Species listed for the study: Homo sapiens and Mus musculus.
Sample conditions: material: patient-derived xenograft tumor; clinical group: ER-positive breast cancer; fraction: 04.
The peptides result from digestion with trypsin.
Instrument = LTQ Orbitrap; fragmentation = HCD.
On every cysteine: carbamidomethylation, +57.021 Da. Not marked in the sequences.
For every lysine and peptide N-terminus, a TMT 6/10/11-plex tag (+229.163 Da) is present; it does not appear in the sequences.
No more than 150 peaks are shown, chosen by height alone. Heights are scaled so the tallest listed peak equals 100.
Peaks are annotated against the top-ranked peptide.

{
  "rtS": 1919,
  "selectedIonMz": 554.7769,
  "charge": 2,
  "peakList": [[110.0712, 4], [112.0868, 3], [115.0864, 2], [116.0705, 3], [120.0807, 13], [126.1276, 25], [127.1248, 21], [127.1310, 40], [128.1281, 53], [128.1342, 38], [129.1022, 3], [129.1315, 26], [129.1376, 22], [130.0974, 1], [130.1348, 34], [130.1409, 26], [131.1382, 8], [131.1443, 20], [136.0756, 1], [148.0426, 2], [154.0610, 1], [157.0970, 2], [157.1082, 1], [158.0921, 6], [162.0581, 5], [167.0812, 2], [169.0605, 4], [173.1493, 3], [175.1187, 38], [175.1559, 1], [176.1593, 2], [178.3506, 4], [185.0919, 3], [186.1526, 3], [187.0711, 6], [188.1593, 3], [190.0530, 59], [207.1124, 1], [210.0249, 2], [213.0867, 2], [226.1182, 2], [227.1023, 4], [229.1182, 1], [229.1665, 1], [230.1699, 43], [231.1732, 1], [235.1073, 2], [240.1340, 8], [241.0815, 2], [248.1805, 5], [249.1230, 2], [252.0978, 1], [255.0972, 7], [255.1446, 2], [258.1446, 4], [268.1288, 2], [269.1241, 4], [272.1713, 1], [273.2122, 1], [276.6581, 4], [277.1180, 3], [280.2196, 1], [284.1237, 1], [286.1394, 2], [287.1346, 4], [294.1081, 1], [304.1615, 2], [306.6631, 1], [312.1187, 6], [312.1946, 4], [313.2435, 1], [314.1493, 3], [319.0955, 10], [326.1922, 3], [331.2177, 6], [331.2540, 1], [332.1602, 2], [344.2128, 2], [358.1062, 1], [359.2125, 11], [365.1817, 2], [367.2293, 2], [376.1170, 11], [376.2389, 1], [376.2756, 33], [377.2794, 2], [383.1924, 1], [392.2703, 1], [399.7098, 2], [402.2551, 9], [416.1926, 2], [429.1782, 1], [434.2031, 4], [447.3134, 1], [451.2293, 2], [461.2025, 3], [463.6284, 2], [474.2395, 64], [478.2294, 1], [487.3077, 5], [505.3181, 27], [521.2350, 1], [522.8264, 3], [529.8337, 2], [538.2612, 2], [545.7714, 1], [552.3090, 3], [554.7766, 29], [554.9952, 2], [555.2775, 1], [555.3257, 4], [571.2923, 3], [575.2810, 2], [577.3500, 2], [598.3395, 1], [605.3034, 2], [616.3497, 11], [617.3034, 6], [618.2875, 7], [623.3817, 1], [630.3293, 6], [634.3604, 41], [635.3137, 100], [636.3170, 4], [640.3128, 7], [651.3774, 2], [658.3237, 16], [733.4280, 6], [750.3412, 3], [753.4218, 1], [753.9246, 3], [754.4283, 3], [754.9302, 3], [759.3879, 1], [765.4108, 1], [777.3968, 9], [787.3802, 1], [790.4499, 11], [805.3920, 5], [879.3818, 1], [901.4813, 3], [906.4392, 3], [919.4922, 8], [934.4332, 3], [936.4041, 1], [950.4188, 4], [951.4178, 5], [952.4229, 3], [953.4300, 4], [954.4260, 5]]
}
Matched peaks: imm. R-17 (112.09) | imm. F (120.08) | reporter ion (126.13) | reporter ion (127.12) | reporter ion (127.13) | reporter ion (128.13) | reporter ion (128.13) | reporter ion (129.13) | reporter ion (129.14) | reporter ion (130.13) | reporter ion (130.14) | reporter ion (131.14) | reporter ion (131.14) | y1-18 (157.11) | y1-17 (158.09) | y1 (175.12) | intact tag (230.17) | intact tag isotope (231.17) | y2-17 (287.13) | y2 (304.16) | internal-PSF-18 (314.15) | a1 (331.22) | internal-PSF (332.16) | b1 (359.21) | y3-17 (434.20) | y3 (451.23) | internal-PSFE (461.20) | b2 (474.24) | y4-17 (521.24) | y4 (538.26) | p-18(2+) (545.77) | p(2+) (554.78) | p(2+) isotope (555.28) | b3 (571.29) | y5-18 (617.30) | y5-17 (618.29) | a4 (630.33) | y5 (635.31) | y5 isotope (636.32) | b4-18 (640.31) | b4 (658.32) | y6 (750.34) | a5 (777.40) | b5-18 (787.38) | b5 (805.39) | a6 (906.44) | b6 (934.43)
Putative IDs: {"EDPSFER": 0.99}
Mods: only the fixed ones; Theoretical neutral mass: 1107.5399 Da; Bonds covered: 6 of 6; Protein match: SAFB-like transcription modulator (SLTM, Q9NWH9); Location: 812-818; Protein's organism: Homo sapiens; Precursor neutral mass: 1107.539 Da; Order taken from the database: none